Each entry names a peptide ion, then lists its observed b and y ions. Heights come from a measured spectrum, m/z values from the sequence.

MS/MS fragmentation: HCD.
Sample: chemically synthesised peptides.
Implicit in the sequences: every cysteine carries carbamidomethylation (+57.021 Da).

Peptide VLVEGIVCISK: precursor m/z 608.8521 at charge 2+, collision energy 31
147.1128 / 57 <y1>
213.1598 / 999 <b2>
234.1448 / 121 <y2>
303.6676 / 3 <y5^2>
312.2282 / 103 <b3>
347.2289 / 71 <y3>
360.2097 / 11 <y6^2>
388.7204 / 6 <y7^2>
441.2708 / 9 <b4>
498.2922 / 32 <b5>
502.7759 / 12 <y9^2>
507.2596 / 221 <y4>
559.3179 / 3 <y10^2>
606.3279 / 165 <y5>
611.3763 / 24 <b6>
719.4120 / 76 <y6>
776.4335 / 393 <y7>
870.4753 / 1 <b8>
905.4761 / 399 <y8>
1004.5445 / 395 <y9>
1070.5914 / 1 <b10>
1117.6285 / 36 <y10>

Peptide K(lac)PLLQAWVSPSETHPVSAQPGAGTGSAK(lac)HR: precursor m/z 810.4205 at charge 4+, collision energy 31
175.1190 / 303 <y1>
195.1152 / 18 <y4^3>
243.1330 / 43 <y6^3>
292.1692 / 113 <y4^2>
335.6852 / 50 <y5^2>
364.1959 / 74 <y6^2>
411.2602 / 190 <b3>
414.7198 / 87 <y7^2>
455.2633 / 11 <b7^2>
478.7491 / 179 <y9^2>
504.7975 / 15 <b8^2>
512.2939 / 130 <y3>
524.3442 / 227 <b4>
531.6095 / 35 <y16^3>
548.3135 / 76 <b9^2>
555.7861 / 999 <y11^2>
583.3311 / 37 <y4>
652.4028 / 208 <b5>
655.3340 / 113 <y13^2>
670.3631 / 114 <y5>
698.8500 / 69 <y14^2>
715.3542 / 19 <y21^3>
723.4399 / 297 <b6>
727.3846 / 378 <y6>
777.3876 / 56 <y23^3>
796.9106 / 215 <y16^2>
828.4323 / 204 <y7>
839.4141 / 12 <y24^3>
885.4537 / 376 <y8>
909.5193 / 84 <b7>
915.9639 / 77 <y18^2>
956.4908 / 520 <y9>
965.5071 / 206 <b17^2>
1008.5877 / 93 <b8>
1013.5123 / 212 <y10>
1013.5196 / 212 <y29^3>
1065.0549 / 294 <b19^2>
1072.5276 / 111 <y21^2>
1095.6198 / 51 <b9>
1110.5651 / 240 <y11>
1116.0436 / 213 <y22^2>
1142.0920 / 259 <b21^2>
1177.6106 / 56 <b22^2>
1238.6237 / 45 <y12>
1309.6608 / 85 <y13>
1592.8140 / 73 <y16>

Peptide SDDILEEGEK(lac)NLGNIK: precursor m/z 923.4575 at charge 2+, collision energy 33
147.1128 / 77 <y1>
203.0663 / 136 <b2>
260.1969 / 61 <y2>
318.0932 / 999 <b3>
374.2398 / 79 <y3>
431.1772 / 246 <b4>
431.2613 / 223 <y4>
544.2613 / 50 <b5>
544.3453 / 136 <y5>
658.3882 / 150 <y6>
673.3039 / 37 <b6>
802.3465 / 16 <b7>
858.5043 / 133 <y7>
987.5469 / 40 <y8>
1044.5684 / 325 <y9>
1173.6110 / 223 <y10>
1302.6536 / 269 <y11>
1415.7377 / 184 <y12>

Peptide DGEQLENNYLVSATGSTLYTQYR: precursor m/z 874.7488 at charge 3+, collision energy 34
173.0557 / 115 <b2>
175.1190 / 999 <y1>
302.0983 / 276 <b3>
338.1823 / 194 <y2>
430.1569 / 160 <b4>
466.2408 / 132 <y3>
516.2615 / 461 <y8^2>
543.2409 / 125 <b5>
567.2885 / 386 <y4>
672.2835 / 106 <b6>
730.3519 / 812 <y5>
843.4359 / 416 <y6>
900.3694 / 104 <b8>
1031.5156 / 449 <y8>
1063.4327 / 425 <b9>
1088.5371 / 736 <y9>
1189.5848 / 572 <y10>
1260.6219 / 217 <y11>
1347.6539 / 960 <y12>
1446.7223 / 92 <y13>

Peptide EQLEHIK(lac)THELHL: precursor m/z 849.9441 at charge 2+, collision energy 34
258.1085 / 366 <b2>
269.1608 / 999 <y2>
371.1925 / 89 <b3>
382.2449 / 181 <y3>
500.2351 / 61 <b4>
511.2875 / 122 <y4>
594.8040 / 73 <b9^2>
600.3302 / 150 <y9^2>
637.2940 / 290 <b5>
648.3464 / 150 <y5>
659.3253 / 258 <b10^2>
664.8515 / 78 <y10^2>
715.8674 / 85 <b11^2>
721.3936 / 77 <y11^2>
749.3940 / 217 <y6>
750.3781 / 244 <b6>
784.3968 / 168 <b12^2>
785.4229 / 69 <y12^2>
949.5101 / 404 <y7>
950.4942 / 268 <b7>
1051.5419 / 108 <b8>
1062.5942 / 241 <y8>
1188.6007 / 90 <b9>
1199.6531 / 285 <y9>
1317.6433 / 327 <b10>
1328.6957 / 112 <y10>
1430.7274 / 310 <b11>
1441.7798 / 78 <y11>

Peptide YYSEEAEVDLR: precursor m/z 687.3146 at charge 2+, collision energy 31
175.1190 / 605 <y1>
288.2030 / 746 <y2>
327.1339 / 224 <b2>
403.2299 / 52 <y3>
414.1660 / 57 <b3>
502.2984 / 130 <y4>
524.2513 / 14 <y9^2>
605.7830 / 13 <y10^2>
631.3409 / 158 <y5>
702.3781 / 304 <y6>
831.4207 / 335 <y7>
872.3309 / 24 <b7>
960.4633 / 214 <y8>
971.3993 / 9 <b8>
1047.4952 / 999 <y9>
1210.5586 / 133 <y10>